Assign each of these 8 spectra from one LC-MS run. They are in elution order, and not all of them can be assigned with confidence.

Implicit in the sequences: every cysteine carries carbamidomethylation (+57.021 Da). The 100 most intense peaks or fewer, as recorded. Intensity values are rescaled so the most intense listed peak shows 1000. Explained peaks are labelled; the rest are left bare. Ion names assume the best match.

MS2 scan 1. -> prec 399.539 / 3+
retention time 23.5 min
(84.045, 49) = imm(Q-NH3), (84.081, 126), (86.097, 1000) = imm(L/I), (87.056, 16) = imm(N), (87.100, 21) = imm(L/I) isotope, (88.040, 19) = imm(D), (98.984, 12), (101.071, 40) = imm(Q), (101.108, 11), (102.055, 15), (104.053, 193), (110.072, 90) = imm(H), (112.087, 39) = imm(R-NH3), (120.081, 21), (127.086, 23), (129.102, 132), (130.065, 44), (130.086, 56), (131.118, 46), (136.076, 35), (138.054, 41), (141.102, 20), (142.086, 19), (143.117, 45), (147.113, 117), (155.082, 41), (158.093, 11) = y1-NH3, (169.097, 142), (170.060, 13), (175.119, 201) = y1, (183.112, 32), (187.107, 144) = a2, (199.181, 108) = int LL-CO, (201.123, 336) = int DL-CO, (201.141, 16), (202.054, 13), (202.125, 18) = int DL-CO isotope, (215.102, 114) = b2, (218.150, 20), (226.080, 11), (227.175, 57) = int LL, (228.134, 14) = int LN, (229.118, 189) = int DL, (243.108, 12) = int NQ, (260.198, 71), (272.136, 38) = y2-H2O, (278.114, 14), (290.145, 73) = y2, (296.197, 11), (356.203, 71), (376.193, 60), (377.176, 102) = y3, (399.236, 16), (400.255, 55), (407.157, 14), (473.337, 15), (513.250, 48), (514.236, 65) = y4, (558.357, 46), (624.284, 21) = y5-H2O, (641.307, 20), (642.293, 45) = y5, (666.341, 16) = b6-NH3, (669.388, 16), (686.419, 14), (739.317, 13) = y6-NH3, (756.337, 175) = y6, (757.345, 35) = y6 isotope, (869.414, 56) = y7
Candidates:
  VDLLNQHSN[+0.9840]R (95%)
Elemental formula: C49H81N17O18 | Species: Escherichia coli | Order not shown by the fragments: V1-D2

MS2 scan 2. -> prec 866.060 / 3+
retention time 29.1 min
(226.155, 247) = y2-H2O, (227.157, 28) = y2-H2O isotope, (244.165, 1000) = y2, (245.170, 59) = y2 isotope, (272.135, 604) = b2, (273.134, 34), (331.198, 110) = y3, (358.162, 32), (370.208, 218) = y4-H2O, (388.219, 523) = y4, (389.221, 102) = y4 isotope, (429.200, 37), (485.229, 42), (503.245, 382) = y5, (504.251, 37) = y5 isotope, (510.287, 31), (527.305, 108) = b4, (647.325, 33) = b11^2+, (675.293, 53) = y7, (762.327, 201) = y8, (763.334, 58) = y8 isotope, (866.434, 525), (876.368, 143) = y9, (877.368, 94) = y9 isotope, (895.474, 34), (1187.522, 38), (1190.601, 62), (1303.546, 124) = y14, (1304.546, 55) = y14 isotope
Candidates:
  RDVRPPAGWEEPGASN[+0.9840]NSGDN[+0.9840]GSPK (70%)
  RDVRPPAGWEEPGASNN[+0.9840]SGDN[+0.9840]GSPK (15%)
  something else (15%)
The site of the modification is ambiguous.
Species: Escherichia coli

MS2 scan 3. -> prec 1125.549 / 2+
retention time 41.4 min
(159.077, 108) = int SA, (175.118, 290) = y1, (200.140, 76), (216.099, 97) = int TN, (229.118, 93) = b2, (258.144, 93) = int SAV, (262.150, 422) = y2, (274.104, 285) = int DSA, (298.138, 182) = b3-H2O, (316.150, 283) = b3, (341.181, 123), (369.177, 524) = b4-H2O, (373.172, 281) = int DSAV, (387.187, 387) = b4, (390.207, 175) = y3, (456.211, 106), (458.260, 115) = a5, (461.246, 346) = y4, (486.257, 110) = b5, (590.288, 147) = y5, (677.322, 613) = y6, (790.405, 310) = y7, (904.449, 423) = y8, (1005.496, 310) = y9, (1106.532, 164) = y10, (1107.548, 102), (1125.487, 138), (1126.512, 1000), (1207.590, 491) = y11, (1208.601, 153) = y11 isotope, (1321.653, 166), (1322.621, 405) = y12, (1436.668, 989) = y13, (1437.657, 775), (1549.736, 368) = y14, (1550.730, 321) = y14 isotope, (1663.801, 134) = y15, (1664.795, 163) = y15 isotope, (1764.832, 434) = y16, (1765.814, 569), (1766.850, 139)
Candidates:
  LDSAVTNLNN[+0.9840]TTTNLSEAQSR (90%)
  LDSAVTNLN[+0.9840]NTTTNLSEAQSR (10%)
The site of the modification is ambiguous.
Elemental formula: C90H152N28O39 | Species: Escherichia coli | Order not shown by the fragments: L1-D2

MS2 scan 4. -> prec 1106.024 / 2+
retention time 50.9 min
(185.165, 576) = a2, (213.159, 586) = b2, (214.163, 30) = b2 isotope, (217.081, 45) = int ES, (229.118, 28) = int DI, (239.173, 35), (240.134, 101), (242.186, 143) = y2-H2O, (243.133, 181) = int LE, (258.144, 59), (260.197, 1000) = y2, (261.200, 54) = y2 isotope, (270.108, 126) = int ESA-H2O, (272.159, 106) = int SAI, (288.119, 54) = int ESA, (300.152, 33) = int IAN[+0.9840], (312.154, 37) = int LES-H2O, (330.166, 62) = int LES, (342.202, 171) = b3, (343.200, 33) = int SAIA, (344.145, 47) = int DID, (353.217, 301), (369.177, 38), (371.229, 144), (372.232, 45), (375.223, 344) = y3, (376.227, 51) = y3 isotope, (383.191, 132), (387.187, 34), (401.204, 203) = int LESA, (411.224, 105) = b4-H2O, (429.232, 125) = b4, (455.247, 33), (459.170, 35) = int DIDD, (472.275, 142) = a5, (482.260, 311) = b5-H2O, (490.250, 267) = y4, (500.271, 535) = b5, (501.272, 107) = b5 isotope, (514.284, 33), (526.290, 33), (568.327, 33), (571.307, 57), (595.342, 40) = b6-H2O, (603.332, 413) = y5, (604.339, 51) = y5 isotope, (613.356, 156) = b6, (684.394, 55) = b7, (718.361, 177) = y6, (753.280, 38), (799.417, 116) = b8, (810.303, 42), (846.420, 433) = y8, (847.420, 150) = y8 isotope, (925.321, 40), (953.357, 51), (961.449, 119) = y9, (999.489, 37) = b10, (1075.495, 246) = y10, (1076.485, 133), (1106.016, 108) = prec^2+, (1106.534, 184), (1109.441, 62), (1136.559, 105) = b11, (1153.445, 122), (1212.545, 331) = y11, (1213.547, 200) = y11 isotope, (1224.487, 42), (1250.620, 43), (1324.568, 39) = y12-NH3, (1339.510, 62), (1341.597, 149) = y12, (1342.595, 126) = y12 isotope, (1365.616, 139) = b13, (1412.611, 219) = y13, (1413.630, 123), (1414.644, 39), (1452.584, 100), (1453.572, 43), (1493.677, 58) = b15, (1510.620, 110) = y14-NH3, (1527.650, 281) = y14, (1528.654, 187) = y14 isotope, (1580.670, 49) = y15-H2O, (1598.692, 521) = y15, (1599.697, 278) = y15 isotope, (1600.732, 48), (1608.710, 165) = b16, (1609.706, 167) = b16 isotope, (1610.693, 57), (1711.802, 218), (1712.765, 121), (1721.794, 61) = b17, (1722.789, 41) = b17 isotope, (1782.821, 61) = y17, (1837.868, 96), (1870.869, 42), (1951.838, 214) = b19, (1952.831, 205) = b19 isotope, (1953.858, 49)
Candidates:
  VLESAIAN[+0.9840]AEHNDGADIDDLK (99%)
Elemental formula: C92H147N25O38 | Species: Escherichia coli | Order not shown by the fragments: V1-L2, G14-A15, L20-K21

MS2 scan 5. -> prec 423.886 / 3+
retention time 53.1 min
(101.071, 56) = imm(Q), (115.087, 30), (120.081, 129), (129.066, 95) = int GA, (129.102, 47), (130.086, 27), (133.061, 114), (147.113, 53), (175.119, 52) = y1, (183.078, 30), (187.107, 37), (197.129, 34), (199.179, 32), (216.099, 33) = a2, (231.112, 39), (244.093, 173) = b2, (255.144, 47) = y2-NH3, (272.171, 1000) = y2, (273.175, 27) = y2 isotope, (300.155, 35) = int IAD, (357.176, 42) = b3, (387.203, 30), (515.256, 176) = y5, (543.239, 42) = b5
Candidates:
  N[+0.9840]QIADLVGADPR (90%)
  NQ[+0.9840]IADLVGADPR (10%)
The site of the modification is ambiguous.
Elemental formula: C53H88N16O20 | Species: Escherichia coli | Order not shown by the fragments: N1-Q2, A4-D5, L6-V7, G8-D10

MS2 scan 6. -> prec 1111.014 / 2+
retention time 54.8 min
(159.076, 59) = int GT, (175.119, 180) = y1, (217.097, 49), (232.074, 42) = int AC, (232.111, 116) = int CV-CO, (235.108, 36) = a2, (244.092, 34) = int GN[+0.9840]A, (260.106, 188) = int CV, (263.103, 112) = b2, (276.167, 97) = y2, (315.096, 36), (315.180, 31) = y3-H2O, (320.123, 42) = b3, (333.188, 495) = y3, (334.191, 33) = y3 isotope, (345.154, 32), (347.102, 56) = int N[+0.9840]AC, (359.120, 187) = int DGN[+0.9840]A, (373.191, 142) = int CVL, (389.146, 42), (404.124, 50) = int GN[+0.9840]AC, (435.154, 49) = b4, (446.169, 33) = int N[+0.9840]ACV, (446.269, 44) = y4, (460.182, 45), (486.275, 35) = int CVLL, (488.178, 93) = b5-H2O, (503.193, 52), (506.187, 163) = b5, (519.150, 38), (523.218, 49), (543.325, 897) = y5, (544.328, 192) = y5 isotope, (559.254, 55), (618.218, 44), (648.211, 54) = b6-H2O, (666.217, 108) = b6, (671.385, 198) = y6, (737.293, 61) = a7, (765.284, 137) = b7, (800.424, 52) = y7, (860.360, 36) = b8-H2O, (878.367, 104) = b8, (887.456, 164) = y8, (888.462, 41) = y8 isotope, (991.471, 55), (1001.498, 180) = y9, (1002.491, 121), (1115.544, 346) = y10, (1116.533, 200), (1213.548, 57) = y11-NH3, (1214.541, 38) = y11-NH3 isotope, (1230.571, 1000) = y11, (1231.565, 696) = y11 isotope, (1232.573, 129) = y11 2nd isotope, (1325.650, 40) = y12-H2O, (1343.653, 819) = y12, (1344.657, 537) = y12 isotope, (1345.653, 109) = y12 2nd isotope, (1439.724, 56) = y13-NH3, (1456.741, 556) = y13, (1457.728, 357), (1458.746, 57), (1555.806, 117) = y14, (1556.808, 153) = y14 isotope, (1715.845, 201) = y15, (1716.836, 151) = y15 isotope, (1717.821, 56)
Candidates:
  FDGN[+0.9840]ACVLLN[+0.9840]NNSEQPIGTR (55%)
  FDGN[+0.9840]ACVLLNN[+0.9840]NSEQPIGTR (45%)
The site of the modification is ambiguous.
Species: Escherichia coli

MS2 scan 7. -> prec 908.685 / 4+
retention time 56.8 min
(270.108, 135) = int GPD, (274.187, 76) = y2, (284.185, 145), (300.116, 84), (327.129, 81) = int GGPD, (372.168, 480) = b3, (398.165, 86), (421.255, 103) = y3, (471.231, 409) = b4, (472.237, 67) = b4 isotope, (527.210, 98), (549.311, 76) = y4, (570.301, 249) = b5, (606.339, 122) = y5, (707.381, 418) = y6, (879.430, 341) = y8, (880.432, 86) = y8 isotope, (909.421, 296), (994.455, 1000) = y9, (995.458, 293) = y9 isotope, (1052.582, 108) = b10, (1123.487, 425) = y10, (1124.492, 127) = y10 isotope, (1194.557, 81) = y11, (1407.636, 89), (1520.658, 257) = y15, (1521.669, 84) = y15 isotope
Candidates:
  GWQVVKPGTVATDTVVN[+0.9840]TGAEGGPDAEN[+0.9840]GDTGQFVR (60%)
  GWQVVKPGTVATDTVVNTGAEGGPDAEN[+0.9840]GDTGQFVR selected as M+1 (15%)
  something else (25%)
The extra dalton could be deamidation or an isotope peak.

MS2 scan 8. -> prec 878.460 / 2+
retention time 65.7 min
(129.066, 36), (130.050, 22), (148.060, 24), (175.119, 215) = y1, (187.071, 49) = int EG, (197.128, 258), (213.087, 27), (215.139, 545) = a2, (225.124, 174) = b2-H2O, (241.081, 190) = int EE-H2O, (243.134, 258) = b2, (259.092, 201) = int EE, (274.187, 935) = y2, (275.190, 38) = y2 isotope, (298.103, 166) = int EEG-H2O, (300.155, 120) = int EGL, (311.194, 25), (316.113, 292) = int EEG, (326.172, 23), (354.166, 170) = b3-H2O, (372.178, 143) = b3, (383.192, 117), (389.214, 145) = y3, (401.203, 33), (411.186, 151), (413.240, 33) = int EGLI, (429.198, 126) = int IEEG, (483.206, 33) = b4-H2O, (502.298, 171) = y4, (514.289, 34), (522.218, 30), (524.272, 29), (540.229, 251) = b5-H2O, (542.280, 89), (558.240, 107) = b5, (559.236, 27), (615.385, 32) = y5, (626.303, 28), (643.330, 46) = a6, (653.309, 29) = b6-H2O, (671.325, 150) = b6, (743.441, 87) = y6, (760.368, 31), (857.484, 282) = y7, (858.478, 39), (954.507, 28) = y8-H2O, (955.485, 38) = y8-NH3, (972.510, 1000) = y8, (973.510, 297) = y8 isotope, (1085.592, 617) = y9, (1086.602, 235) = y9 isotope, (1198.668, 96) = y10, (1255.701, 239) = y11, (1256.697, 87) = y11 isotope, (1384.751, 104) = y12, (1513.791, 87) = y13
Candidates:
  EIEEGLIN[+0.9840]NQILDVR (98%)
Elemental formula: C75H126N20O28 | Species: Escherichia coli | Order not shown by the fragments: E1-I2

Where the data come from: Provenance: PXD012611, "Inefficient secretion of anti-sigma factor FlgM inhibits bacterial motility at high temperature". Sample source (organism): Escherichia coli. The study compares the proteome and transcriptome of Escherichia coli grown at 37°C and at febrile 42°C to explain why motility drops at high temperature. Proteomes were measured by data-independent acquisition, with a project-specific spectral library built from a pooled peptide sample split into high-pH fractions. Experimental condition: run type: fraction series; material: cells; pool: peptides of all growth temperatures (37°C and 42°C); extract: high pH reversed-phase peptide fraction. Protein digestion was performed with trypsin. The instrument used was Q Exactive.